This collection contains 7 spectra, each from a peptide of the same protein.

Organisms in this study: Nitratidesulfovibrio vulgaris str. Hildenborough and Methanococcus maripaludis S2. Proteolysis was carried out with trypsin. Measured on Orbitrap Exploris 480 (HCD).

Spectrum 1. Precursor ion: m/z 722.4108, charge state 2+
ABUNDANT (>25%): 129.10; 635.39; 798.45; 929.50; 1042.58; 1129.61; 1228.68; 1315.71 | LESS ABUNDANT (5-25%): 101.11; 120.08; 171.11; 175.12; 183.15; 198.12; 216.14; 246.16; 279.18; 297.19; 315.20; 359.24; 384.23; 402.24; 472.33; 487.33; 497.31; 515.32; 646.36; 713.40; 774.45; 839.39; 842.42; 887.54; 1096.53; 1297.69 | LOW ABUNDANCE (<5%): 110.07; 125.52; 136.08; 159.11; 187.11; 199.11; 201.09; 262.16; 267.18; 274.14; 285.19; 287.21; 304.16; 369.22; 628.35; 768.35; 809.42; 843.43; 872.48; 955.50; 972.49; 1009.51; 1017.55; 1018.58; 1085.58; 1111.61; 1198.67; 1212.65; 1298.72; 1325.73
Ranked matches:
1) KSVSLMYYLIAR (confidence 99%)
Fragment annotation: 101.11 a1, 136.08 imm(Y), 159.11 int(SV-CO), 175.12 y1, 187.11 int(SV), 198.12 b2-H2O, 199.11 b2-NH3, 216.14 b2, 246.16 y2, 274.14 int(SVS), 287.21 a3, 297.19 b3-H2O, 315.20 b3, 359.24 y3, 384.23 b4-H2O, 402.24 b4, 472.33 y4, 487.33 a5, 497.31 b5-H2O, 515.32 b5, 628.35 b6-H2O, 635.39 y5, 646.36 b6, 713.40 precursor-H2O 2+, 798.45 y6, 809.42 b7, 929.50 y7, 972.49 b8, 1042.58 y8, 1085.58 b9, 1111.61 y9-H2O, 1129.61 y9, 1198.67 b10, 1228.68 y10, 1315.71 y11

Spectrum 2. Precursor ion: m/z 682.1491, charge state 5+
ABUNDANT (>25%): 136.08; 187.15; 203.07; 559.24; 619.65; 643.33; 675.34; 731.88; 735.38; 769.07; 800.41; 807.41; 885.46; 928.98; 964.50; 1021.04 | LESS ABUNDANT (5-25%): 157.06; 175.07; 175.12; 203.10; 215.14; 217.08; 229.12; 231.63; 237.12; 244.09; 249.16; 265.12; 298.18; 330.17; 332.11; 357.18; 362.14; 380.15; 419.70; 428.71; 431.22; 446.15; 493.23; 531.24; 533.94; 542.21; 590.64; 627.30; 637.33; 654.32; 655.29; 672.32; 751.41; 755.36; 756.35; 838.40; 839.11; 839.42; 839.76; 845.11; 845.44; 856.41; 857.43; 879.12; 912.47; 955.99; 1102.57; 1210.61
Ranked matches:
1) SDENLLTTLDTYLASGIHIGTQQKTEDMRR (confidence 99%)
Fragment annotation: 136.08 imm(Y), 175.07 a2, 175.12 y1, 187.15 int(LT-CO), 203.07 b2, 203.10 int(TT), 215.14 int(LT), 217.08 int(DT), 229.12 int(LD), 231.63 y3 2+, 237.12 int(TY-CO), 244.09 int(EN), 265.12 int(TY), 330.17 int(TLD), 332.11 b3, 357.18 int(ENL), 362.14 int(DTY-H2O), 380.15 int(DTY), 431.22 int(TTLD), 446.15 b4, 493.23 int(LDTY), 531.24 a5, 533.94 y13 3+, 542.21 b5-NH3, 559.24 b5, 590.64 y15 3+, 619.65 y16 3+, 643.33 y17 3+, 654.32 b6-H2O, 655.29 b6-NH3, 672.32 b6, 675.34 y11 2+, 731.88 y12 2+, 735.38 y19 3+, 755.36 b7-H2O, 756.35 b7-NH3, 769.07 y20 3+, 800.41 y13 2+, 807.41 y21 3+, 856.41 b8-H2O, 885.46 y15 2+, 912.47 y24 3+, 928.98 y16 2+, 955.99 y17-NH3 2+, 964.50 y17 2+, 1021.04 y18 2+, 1102.57 y19 2+, 1210.61 y21 2+

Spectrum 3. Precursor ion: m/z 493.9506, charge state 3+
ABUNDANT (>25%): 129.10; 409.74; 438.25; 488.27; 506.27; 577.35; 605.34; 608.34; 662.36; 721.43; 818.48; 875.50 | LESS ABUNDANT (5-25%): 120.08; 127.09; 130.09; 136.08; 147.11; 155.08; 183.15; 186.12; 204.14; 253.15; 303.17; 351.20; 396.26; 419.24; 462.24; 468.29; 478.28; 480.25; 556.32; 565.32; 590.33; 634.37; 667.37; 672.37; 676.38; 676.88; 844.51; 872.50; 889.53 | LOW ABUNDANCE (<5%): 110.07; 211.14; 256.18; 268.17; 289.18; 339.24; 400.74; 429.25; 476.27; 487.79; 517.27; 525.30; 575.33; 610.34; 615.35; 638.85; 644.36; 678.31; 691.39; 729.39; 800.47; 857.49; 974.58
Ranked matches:
1) RVYSVGPLKEFGK (confidence 99%)
Fragment annotation: 120.08 b2-NH3 2+, 127.09 int(GP-CO), 129.10 y1-H2O, 130.09 y1-NH3, 136.08 imm(Y), 147.11 y1, 155.08 int(GP), 183.15 int(PL-CO), 186.12 y2-H2O, 204.14 y2, 211.14 int(PL), 256.18 b2, 268.17 int(GPL), 303.17 b5 2+, 339.24 int(PLK), 351.20 y3, 396.26 int(GPLK), 400.74 y7-H2O 2+, 409.74 y7 2+, 419.24 b3, 429.25 y8-H2O 2+, 438.25 y8 2+, 462.24 y4-H2O, 468.29 int(PLKE), 478.28 a4, 480.25 y4, 487.79 y9 2+, 506.27 b4, 556.32 b10-H2O 2+, 565.32 b10 2+, 577.35 a5, 590.33 y5-H2O, 605.34 b5, 608.34 y5, 615.35 int(PLKEF), 634.37 a6, 644.36 b6-H2O, 662.36 b6, 667.37 b12 2+, 672.37 int(PLKEFG), 721.43 y6, 800.47 y7-H2O, 818.48 y7, 844.51 a8, 857.49 y8-H2O, 872.50 b8, 875.50 y8, 974.58 y9

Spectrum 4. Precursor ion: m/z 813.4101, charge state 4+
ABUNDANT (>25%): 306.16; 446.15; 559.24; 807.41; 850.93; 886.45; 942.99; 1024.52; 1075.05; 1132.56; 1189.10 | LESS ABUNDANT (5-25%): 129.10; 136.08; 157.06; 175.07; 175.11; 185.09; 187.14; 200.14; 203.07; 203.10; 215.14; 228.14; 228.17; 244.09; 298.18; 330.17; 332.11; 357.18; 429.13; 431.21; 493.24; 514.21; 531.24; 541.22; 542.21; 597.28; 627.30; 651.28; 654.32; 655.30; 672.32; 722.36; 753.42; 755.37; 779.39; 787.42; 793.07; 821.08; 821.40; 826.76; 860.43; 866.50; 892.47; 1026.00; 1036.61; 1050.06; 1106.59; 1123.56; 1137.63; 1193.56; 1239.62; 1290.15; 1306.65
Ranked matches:
1) SDENLLTTLDTYLASGIHIGTQQKTEDMR (confidence 99%)
Fragment annotation: 136.08 imm(Y), 175.07 a2, 175.11 int(TT-CO), 185.09 int(TT-H2O), 187.14 int(LT-CO), 200.14 int(NL-CO), 203.07 b2, 203.10 int(TT), 215.14 int(LT), 228.14 int(NL), 244.09 int(EN), 306.16 y2, 330.17 int(TLD), 332.11 b3, 357.18 int(ENL), 429.13 b4-NH3, 431.21 int(TTLD), 446.15 b4, 531.24 a5, 541.22 b5-H2O, 542.21 b5-NH3, 559.24 b5, 597.28 y10 2+, 651.28 y5, 655.30 b6-NH3, 672.32 b6, 722.36 y12 2+, 755.37 y20 3+, 793.07 y21 3+, 807.41 y14 2+, 826.76 y22 3+, 850.93 y15 2+, 860.43 y23 3+, 886.45 y16 2+, 942.99 y17 2+, 1024.52 y18 2+, 1075.05 y19 2+, 1123.56 y20-H2O 2+, 1132.56 y20 2+, 1189.10 y21 2+, 1193.56 y10, 1239.62 y22 2+, 1290.15 y23 2+, 1306.65 y11

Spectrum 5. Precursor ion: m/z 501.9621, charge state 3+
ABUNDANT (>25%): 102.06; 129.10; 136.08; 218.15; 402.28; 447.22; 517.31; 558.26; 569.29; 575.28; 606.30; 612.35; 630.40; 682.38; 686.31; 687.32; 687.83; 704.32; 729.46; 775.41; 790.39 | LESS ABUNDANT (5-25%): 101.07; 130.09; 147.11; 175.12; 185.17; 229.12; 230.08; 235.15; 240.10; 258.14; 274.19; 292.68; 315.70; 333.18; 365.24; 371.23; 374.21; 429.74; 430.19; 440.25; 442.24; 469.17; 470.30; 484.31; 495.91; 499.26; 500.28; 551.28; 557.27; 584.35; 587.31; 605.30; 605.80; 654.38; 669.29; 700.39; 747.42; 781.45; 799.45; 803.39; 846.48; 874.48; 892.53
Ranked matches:
1) VRADGLYVLDVRK (confidence 99%)
Fragment annotation: 129.10 y1-H2O, 130.09 y1-NH3, 136.08 imm(Y), 147.11 y1, 315.70 y5 2+, 365.24 y6 2+, 402.28 y3, 442.24 b4, 499.26 b5, 517.31 y4, 584.35 a6, 612.35 b6, 630.40 y5, 729.46 y6, 747.42 a7, 775.41 b7, 846.48 a8, 874.48 b8, 892.53 y7
Looks chimeric with: ESLKELVEQNDAK/3 at m/z 501.60, with 218.15 y2, 333.18 y3, 575.28 y5, 587.31 b5, 700.39 b6, 704.32 y6, 803.39 y7

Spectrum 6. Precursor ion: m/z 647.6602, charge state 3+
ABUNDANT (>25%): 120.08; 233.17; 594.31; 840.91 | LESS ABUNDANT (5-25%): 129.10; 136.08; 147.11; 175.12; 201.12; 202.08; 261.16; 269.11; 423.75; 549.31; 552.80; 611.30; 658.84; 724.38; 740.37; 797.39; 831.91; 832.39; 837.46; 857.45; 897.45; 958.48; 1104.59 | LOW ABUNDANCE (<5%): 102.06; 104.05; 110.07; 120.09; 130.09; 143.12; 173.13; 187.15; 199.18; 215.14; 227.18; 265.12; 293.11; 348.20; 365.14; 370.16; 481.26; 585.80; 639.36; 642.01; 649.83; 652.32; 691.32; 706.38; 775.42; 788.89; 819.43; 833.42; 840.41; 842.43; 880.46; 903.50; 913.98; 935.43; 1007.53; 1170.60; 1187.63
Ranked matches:
1) FLSNYEPEDIMAVTRR (confidence 99%)
Fragment annotation: 102.06 imm(E), 104.05 imm(M), 120.08 imm(F), 136.08 imm(Y), 173.13 int(LS-CO), 175.12 y1, 201.12 int(LS), 202.08 int(SN), 233.17 a2, 261.16 b2, 265.12 int(YE-CO), 293.11 int(YE), 348.20 b3, 423.75 y7 2+, 481.26 y8 2+, 585.80 y10-NH3 2+, 594.31 y10 2+, 649.83 y11-H2O 2+, 658.84 y11 2+, 740.37 y12 2+, 797.39 y13 2+, 831.91 y14-H2O 2+, 832.39 y14-NH3 2+, 840.91 y14 2+, 897.45 y15 2+, 1170.60 y10-NH3, 1187.63 y10

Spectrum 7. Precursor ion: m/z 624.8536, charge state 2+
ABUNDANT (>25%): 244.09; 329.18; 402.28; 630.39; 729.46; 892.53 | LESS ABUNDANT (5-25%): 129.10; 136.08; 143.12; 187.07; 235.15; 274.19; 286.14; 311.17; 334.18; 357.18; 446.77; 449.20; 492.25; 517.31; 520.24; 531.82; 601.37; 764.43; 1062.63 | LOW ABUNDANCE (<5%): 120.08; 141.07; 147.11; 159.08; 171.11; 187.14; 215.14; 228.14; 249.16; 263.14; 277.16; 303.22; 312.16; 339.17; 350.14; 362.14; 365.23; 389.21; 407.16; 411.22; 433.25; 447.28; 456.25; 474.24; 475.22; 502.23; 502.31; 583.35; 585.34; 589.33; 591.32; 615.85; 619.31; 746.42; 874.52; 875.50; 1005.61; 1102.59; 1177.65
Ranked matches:
1) ADGLYVLDVRK (confidence 99%)
Fragment annotation: 129.10 y1-H2O, 136.08 imm(Y), 143.12 int(GL-CO), 147.11 y1, 159.08 a2, 171.11 int(GL), 187.07 b2, 235.15 int(YV-CO), 244.09 b3, 249.16 int(LY-CO), 263.14 int(YV), 277.16 int(LY), 286.14 int(DGL), 303.22 y2, 329.18 a4, 334.18 int(GLY), 339.17 b4-H2O, 357.18 b4, 365.23 y6 2+, 402.28 y3, 433.25 int(GLYV), 446.77 y7 2+, 449.20 int(DGLY), 492.25 a5, 502.23 b5-H2O, 517.31 y4, 520.24 b5, 531.82 y9 2+, 589.33 y10 2+, 591.32 a6, 615.85 precursor-H2O 2+, 619.31 b6, 630.39 y5, 729.46 y6, 874.52 y7-H2O, 875.50 y7-NH3, 892.53 y7, 1005.61 y8, 1062.63 y9, 1102.59 b10, 1177.65 y10

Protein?
Small ribosomal subunit protein uS2 (rps2, Q6LZG2, Methanococcus maripaludis).

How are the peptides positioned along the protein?
SDENLLTTLDTYLASGIHIGTQQKTEDMR (2-30), SDENLLTTLDTYLASGIHIGTQQKTEDMRR (2-31), VRADGLYVLDVRK (36-48), ADGLYVLDVRK (38-48), FLSNYEPEDIMAVTRR (59-74), RVYSVGPLKEFGK (74-86), KSVSLMYYLIAR (163-174).

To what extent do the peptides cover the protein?
In residues: 83 of 220, or 38%.